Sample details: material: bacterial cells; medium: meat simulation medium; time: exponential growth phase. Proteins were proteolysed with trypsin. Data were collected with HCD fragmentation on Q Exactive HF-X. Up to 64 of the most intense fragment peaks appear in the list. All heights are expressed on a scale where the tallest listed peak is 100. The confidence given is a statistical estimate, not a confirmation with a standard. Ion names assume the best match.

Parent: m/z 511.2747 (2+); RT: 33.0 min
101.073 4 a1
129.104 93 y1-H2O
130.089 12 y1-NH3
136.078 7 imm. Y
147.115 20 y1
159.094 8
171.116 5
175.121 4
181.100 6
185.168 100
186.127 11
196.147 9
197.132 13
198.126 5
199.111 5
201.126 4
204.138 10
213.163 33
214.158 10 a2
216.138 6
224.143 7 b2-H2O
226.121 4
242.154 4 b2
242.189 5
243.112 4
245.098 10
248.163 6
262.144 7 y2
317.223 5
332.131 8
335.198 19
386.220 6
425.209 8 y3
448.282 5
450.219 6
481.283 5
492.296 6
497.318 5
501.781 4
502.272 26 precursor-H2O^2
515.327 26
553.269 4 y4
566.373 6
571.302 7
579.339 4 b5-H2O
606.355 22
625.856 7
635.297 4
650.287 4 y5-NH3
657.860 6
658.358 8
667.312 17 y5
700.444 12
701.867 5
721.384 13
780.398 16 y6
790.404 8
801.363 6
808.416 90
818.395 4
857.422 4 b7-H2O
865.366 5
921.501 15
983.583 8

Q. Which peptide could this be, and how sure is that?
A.
#1 QLINQYDK, probability 0.99
Another precursor seems to contribute: KSPM[+15.9949]SPWGKPTLGK [z=3] - y2 204.138 | b2 216.138 | y3 317.223 | y5 515.327 | y7 700.444 | y9 983.583